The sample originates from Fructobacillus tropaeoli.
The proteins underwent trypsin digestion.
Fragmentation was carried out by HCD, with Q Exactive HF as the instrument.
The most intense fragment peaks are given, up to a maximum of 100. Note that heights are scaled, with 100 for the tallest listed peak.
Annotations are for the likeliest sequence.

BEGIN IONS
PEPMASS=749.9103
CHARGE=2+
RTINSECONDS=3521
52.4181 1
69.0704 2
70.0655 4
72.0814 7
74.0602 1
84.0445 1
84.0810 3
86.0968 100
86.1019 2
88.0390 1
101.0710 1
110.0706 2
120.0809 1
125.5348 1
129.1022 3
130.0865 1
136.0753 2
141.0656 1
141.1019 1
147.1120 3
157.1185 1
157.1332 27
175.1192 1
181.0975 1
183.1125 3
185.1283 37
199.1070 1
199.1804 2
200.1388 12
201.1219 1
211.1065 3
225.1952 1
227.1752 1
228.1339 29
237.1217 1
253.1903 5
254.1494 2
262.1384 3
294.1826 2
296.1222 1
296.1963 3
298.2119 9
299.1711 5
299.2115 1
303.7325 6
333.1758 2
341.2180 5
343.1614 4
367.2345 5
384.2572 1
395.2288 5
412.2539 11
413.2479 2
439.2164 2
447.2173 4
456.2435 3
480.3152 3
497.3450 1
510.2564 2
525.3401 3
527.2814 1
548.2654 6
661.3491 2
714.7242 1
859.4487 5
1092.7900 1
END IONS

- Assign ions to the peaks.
  147.1120 [y1], 262.1384 [y2], 333.1758 [y3], 447.2173 [y4], 548.2654 [y5], 661.3491 [y6], 859.4487 [y8], 185.1283 [b2], 298.2119 [b3], 412.2539 [b4], 525.3401 [b5], 129.1022 [y1-H2O], 130.0865 [y1-NH3], 395.2288 [b4-NH3], 157.1332 [a2], 384.2572 [a4], 497.3450 [a5], 181.0975 [int(PT-H2O)], 199.1070 [int(PT)], 199.1804 [int(LI-CO)], 200.1388 [int(IN-CO)], 227.1752 [int(LI)], 228.1339 [int(IN)], 341.2180 [int(LIN)], 343.1614 [int(NID)], 456.2435 [int(INID)], 527.2814 [int(PTLTN)], 70.0655 [imm(P)], 74.0602 [imm(T)], 84.0810 [imm(K-NH3)], 86.0968 [imm(L/I)], 88.0390 [imm(D)]

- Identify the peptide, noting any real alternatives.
  1) ALINIDPTLTNADK (prob. 99%)

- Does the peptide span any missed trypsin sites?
  It has none.

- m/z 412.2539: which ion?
  For m/z 412.2539, the assignment is b4: the first 4 residues (ALIN), charge 1+.

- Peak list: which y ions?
  y1, y2, y3, y4, y5, y6 and y8.